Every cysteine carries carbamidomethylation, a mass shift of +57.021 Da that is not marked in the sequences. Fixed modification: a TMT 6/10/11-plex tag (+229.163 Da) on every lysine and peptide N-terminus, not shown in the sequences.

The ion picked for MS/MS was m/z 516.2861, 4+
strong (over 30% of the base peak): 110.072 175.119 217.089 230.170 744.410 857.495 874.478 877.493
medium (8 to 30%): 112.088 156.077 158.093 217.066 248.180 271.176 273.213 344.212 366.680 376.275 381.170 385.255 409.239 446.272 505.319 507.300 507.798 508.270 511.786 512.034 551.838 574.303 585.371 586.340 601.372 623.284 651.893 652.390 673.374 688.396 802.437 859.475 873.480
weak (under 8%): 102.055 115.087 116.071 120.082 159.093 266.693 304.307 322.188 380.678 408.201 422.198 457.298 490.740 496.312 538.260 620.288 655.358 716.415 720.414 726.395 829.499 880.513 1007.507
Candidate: YDDHTVCKPLISR (0.99)
Modifications: only the fixed ones; Calculated monoisotopic mass: 2061.1083 Da; Precursor error: +3.4 ppm; Explained intensity: 36%; Backbone bonds with an ion: 7 of 12; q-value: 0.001; Source protein: Inositol hexakisphosphate kinase 1 (Ip6k1, Q9ESM0); Protein positions: 42-54; Species: Rattus norvegicus; Neutral mass: 2061.115 Da; Stretches of unproven order: Y1-D2, C7-K8, P9-S12
Fragment annotation: 110.07: Imm-H; 112.09: Imm-R-NH3; 158.09: y1-NH3; 175.12: y1; 230.17: whole tag; 380.68: b4(2+); 422.20: b5-H2O(2+); 508.27: b2; 511.79: p-H2O(4+); 512.03: p-NH3(4+); 551.84: y7(2+); 585.37: y5; 601.37: y8(2+); 623.28: b3; 651.89: y9(2+); 652.39: y9(2+) iso1; 720.41: y10(2+)

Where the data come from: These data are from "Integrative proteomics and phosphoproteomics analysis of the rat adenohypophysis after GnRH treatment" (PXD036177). The sample is from Rattus norvegicus. Sample details: material: adenohypophysis; multiplexed conditions: negative control and GnRH (gonadorelin) treated. The enzyme used for digestion was trypsin. The fragmentation method was HCD, and the measurements were made on Q Exactive HF.